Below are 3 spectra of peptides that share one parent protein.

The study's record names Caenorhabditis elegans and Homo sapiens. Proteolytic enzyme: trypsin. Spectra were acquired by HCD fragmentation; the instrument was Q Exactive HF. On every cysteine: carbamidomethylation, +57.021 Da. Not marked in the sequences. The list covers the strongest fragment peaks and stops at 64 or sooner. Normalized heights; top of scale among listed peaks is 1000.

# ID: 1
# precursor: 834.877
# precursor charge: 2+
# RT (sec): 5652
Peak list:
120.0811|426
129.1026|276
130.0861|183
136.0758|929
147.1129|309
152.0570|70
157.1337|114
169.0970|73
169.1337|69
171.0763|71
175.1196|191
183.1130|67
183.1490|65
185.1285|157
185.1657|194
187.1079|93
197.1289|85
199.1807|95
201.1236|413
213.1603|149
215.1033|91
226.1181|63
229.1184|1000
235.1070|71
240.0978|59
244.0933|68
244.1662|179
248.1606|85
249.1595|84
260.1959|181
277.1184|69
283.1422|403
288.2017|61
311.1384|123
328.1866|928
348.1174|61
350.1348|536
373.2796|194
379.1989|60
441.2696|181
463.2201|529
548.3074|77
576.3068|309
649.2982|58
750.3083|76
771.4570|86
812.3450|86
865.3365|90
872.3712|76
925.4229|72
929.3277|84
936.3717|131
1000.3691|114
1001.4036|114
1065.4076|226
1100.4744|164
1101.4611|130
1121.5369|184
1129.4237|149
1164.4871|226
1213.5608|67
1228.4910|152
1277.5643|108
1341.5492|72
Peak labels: {"175.1196": "y_1", "929.3277": "y_7", "1000.3691": "y_8", "1129.4237": "y_9", "1228.4910": "y_10", "1341.5492": "y_11", "229.1184": "b_2", "328.1866": "b_3", "441.2696": "b_4", "750.3083": "y_6-64", "865.3365": "y_7-64", "936.3717": "y_8-64", "1164.4871": "y_10-64", "1277.5643": "y_11-64", "201.1236": "a_2"}
Likeliest peptide: DLVIVEADEEM[Oxidation]M[Oxidation]SR
Confidence in the match: 99%

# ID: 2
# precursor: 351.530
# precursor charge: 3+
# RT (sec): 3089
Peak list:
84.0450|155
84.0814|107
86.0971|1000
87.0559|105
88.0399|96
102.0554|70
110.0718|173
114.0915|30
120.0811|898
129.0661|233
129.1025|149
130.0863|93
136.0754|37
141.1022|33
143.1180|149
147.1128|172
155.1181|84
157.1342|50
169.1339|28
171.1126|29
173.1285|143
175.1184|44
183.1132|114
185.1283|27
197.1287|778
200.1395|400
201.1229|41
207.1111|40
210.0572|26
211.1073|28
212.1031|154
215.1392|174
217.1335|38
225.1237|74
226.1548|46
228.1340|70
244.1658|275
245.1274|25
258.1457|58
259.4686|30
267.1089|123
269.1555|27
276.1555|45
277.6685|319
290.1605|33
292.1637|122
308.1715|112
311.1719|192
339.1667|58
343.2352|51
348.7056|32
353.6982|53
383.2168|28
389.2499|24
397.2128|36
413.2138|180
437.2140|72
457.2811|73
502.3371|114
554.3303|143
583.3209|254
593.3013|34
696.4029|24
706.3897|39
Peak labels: {"147.1128": "y_1", "276.1555": "y_2", "413.2138": "y_3", "207.1111": "y_3(2+)", "583.3209": "y_5", "292.1637": "y_5(2+)", "696.4029": "y_6", "348.7056": "y_6(2+)", "129.1025": "y_1-18", "130.0863": "y_1-17", "258.1457": "y_2-18", "397.2128": "y_7-17(2+)", "225.1237": "b_2-18", "339.1667": "b_3-18", "102.0554": "a_1", "215.1392": "a_2", "308.1715": "int. GIH", "437.2140": "int. GIHE", "84.0450": "imm(E-18)", "84.0814": "imm(K-17)", "86.0971": "imm(L/I)", "87.0559": "imm(N)", "110.0718": "imm(H)"}
Likeliest peptide: EINIGIHEK
Confidence in the match: 99%

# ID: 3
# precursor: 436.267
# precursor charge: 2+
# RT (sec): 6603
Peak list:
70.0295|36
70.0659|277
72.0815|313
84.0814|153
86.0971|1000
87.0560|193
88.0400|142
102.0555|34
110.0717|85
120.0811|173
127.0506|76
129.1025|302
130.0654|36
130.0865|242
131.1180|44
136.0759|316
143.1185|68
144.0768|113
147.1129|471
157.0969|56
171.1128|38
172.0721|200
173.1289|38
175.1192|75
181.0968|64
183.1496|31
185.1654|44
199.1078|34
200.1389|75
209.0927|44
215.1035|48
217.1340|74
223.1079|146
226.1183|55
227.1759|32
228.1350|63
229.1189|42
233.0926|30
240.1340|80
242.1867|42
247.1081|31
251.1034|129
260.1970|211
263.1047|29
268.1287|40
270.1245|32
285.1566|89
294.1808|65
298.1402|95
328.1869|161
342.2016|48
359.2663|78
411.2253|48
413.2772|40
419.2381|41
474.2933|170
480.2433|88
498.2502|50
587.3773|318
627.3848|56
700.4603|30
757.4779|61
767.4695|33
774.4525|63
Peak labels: {"147.1129": "y_1", "260.1970": "y_2", "359.2663": "y_3", "474.2933": "y_4", "587.3773": "y_5", "700.4603": "y_6", "757.4779": "y_7", "172.0721": "b_2", "285.1566": "b_3", "129.1025": "y_1-18", "130.0865": "y_1-17", "242.1867": "y_2-18", "268.1287": "b_3-17", "87.0560": "a_1", "144.0768": "a_2", "143.1185": "int. GL-28", "171.1128": "int. GL", "215.1035": "int. DV", "227.1759": "int. LL", "229.1189": "int. LD", "328.1869": "int. LDV", "342.2016": "int. LLD", "72.0815": "imm(V)", "84.0814": "imm(K-17)", "86.0971": "imm(L/I)", "88.0400": "imm(D)"}
Likeliest peptide: NGLLDVIK
Confidence in the match: 99%

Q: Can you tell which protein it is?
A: glucuronosyltransferase (ugt-29, H2L0C9, Caenorhabditis elegans).

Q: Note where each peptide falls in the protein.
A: DLVIVEADEEMMSR (72-85), EINIGIHEK (216-224), NGLLDVIK (323-330).

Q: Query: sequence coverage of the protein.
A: They cover 6% of the protein, 31 of its 536 residues.